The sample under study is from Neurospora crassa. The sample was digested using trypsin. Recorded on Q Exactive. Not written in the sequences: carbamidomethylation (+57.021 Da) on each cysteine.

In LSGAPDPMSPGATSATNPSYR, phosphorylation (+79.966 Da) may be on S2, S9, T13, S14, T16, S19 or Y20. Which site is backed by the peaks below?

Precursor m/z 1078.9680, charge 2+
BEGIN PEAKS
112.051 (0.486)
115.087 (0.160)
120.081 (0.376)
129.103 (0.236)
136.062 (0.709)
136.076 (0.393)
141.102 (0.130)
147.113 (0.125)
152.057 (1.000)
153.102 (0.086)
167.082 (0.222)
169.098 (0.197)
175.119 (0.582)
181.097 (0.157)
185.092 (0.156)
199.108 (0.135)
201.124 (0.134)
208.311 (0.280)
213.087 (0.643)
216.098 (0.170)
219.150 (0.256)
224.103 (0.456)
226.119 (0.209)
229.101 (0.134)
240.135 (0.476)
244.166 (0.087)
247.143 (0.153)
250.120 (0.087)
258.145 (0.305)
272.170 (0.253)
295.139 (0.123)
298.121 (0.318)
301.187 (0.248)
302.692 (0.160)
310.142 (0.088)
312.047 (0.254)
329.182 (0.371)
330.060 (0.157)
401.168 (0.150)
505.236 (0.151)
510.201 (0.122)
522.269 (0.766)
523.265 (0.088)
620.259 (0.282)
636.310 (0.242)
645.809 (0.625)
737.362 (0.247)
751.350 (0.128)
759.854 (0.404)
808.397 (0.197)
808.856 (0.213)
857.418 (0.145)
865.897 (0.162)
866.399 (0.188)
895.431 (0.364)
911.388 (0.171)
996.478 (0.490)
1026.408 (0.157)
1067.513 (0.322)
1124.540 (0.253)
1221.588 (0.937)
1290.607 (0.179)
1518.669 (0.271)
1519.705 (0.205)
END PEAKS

With the modification at S9, the peptide reads LSGAPDPMS(+79.97)PGATSATNPSYR. ion(s): y9 at 996.478, y10 at 1067.513 and y12 at 1221.588 | fits: S9 | does not fit: T13. A modification at S9 accounts for y8 at 895.431, y9 at 996.478 and y12 at 1221.588, whereas one at S14 does not. It is S9, and not S2, that fits b3 at 258.145, b4 at 329.182 and y15^2 at 808.856.

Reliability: 99%
Identified fragments:
- 175.12: y1
- 522.27: y4
- 636.31: y5
- 737.36: y6
- 808.40: y7
- 895.43: y8
- 996.48: y9
- 1067.51: y10
- 1124.54: y11
- 1221.59: y12
- 808.86: y15^2
- 201.12: b2
- 258.15: b3
- 329.18: b4
- 505.24: y4-NH3
- 1290.61: y13-H3PO4
- 645.81: y13-H3PO4^2
- 759.85: y15-H3PO4^2
- 865.90: y17-H3PO4^2
- 240.14: b3-H2O
- 751.35: b8-H2O
- 301.19: a4
- 141.10: internal AP-CO
- 167.08: internal PS-H2O
- 169.10: internal AP
- 185.09: internal PS
- 213.09: internal PD
- 216.10: internal TN
- 226.12: internal GAP
- 229.10: internal PM
- 310.14: internal PDP
- 136.08: immonium Y
- 866.40: y17-H3PO4^2 iso1